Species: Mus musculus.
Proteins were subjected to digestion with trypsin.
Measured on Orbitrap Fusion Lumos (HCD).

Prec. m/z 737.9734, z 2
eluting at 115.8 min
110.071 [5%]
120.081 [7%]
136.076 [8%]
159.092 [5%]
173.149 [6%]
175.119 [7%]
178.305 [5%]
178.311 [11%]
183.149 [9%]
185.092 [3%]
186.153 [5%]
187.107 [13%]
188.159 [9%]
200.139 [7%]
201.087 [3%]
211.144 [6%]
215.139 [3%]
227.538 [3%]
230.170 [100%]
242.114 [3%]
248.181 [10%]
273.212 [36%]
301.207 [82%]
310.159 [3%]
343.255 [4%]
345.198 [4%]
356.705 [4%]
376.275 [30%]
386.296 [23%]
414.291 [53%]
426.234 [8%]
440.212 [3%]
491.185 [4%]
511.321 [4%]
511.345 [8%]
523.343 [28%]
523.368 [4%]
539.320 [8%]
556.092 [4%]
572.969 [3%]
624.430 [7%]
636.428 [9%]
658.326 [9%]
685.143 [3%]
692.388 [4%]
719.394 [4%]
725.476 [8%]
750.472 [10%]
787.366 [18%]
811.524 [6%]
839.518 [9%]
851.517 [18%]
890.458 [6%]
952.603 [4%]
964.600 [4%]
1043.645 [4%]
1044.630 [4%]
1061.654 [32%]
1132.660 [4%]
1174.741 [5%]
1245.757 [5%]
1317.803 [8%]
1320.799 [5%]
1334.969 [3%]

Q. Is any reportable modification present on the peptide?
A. Yes, it carries a TMT 6/10/11-plex tag on the N-terminus and a TMT 6/10/11-plex tag on K9.

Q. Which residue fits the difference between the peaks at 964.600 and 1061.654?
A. Here the gap is 97.054, a match for proline (P) with its residue mass of 97.053.

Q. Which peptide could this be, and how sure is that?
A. (+229.16)-ALPLTNLFK(+229.16)
How sure: very strong, 99%

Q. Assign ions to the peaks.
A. 376.275 y1+; 523.343 y2+; 636.428 y3+; 750.472 y4+; 851.517 y5+; 964.600 y6+; 1061.654 y7+; 1174.741 y8+; 301.207 b1+; 414.291 b2+; 511.345 b3+; 624.430 b4+; 725.476 b5+; 839.518 b6+; 952.603 b7+; 1043.645 y7-H2O+; 1044.630 y7-NH3+; 273.212 a1+; 386.296 a2+; 811.524 a6+; 183.149 internal-LP-CO; 211.144 internal-LP; 215.139 internal-LT; 426.234 internal-PLTN; 539.320 internal-PLTNL; 120.081 Imm-F; 230.170 tag ion

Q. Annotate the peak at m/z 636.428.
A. The identity of the m/z 636.428 peak is y3+: the last 3 residues (LFK), charge 1+.

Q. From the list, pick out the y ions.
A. y1, y2, y3, y4, y5, y6, y7 and y8.

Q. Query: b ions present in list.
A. b1, b2, b3, b4, b5, b6 and b7.

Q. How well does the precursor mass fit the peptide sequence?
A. From the calculated m/z, 737.9735, an error of -0.2 ppm follows.